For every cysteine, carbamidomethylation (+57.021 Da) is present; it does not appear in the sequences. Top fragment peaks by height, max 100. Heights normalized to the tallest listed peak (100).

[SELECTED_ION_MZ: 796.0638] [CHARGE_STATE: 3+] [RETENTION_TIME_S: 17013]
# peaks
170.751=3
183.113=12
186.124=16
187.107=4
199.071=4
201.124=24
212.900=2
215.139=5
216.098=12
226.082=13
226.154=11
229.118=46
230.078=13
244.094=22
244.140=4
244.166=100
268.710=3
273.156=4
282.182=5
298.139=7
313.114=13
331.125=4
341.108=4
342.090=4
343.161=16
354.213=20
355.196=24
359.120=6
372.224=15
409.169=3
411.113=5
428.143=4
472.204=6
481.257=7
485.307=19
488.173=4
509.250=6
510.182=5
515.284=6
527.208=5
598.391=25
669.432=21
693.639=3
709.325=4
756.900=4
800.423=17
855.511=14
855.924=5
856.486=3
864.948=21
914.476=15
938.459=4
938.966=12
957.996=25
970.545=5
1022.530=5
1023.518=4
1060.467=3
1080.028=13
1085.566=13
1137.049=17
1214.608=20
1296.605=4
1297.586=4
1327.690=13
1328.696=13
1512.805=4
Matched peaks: 244.166 y2, 372.224 y3, 485.307 y4, 598.391 y5, 669.432 y6, 855.511 y7, 970.545 y8, 1085.566 y9, 1214.608 y10, 1327.690 y11, 1512.805 y13, 756.900 y13(2+), 800.423 y14(2+), 864.948 y15(2+), 914.476 y16(2+), 957.996 y17(2+), 1137.049 y20(2+), 229.118 b2, 343.161 b3, 472.204 b4, 226.154 y2-H2O, 354.213 y3-H2O, 355.196 y3-NH3, 201.124 a2, 186.124 int GK, 187.107 int SV, 216.098 int NE-CO, 226.082 int NE-H2O, 230.078 int DN, 244.094 int NE, 273.156 int SGK, 313.114 int NES-H2O, 331.125 int NES, 341.108 int DNE-H2O, 359.120 int DNE, 1328.696 y11 iso1
Peptide matches:
1) IDNESVESGKLEDDWALLQPK 0.99
PTMs: none
Chemical formula: C104H164N26O38
Theoretical neutral mass: 2385.1700 Da
Explained intensity: 80%
Bond coverage: 18 of 20
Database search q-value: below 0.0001
Neutral mass: 2385.170 Da
Order not shown by the fragments: G9-K10, P20-K21

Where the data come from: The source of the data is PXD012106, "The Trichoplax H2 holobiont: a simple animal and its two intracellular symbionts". Biological source: Trichoplax sp. H2. The sample: material: whole animals. Enzyme used for proteolysis: trypsin. Spectra were recorded on Q Exactive using HCD fragmentation.